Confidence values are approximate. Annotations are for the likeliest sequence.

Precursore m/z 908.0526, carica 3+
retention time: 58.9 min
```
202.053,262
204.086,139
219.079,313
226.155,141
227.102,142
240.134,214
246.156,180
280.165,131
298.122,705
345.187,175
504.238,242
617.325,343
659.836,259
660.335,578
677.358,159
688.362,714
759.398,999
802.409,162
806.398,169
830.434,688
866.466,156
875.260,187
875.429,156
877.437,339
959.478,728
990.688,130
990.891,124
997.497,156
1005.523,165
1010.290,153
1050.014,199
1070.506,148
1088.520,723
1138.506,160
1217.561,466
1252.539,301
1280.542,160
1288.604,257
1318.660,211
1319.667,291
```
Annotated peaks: y2 at 246.156 | y4 at 504.238 | y5 at 617.325 | y6 at 688.362 | y7 at 759.398 | y8 at 830.434 | y9 at 959.478 | y10 at 1088.520 | y11 at 1217.561 | y12 at 1288.604 | y24++ at 1252.539 | b2 at 219.079 | y10-H2O at 1070.506
Proposed peptide: AM[Oxidation]GGDEGEKEGNENAEEEAAAIEEAR
Assignment confidence: 0.90
Not ruled out: none found
Modified residues: oxidation on M2
Elemental formula: C106H168N32O50S
Calculated monoisotopic mass: 2721.1308 Da
Precursor mass error: +1.9 ppm
Cleavages seen: 11 of 25
Protein match: Complexin (cpx, Q95PA1)
Precursor neutral mass: 2721.136 Da
Order not fixed by the main ion series: A1-M2, G3-N14, A25-R26

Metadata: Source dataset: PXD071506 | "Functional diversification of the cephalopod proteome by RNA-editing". Species in the dataset: Homo sapiens and Doryteuthis pealeii. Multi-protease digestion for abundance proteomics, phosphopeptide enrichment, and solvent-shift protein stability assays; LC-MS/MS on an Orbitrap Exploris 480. Enzyme used for proteolysis: trypsin. Instrument: Orbitrap Exploris 480; fragmentation: HCD.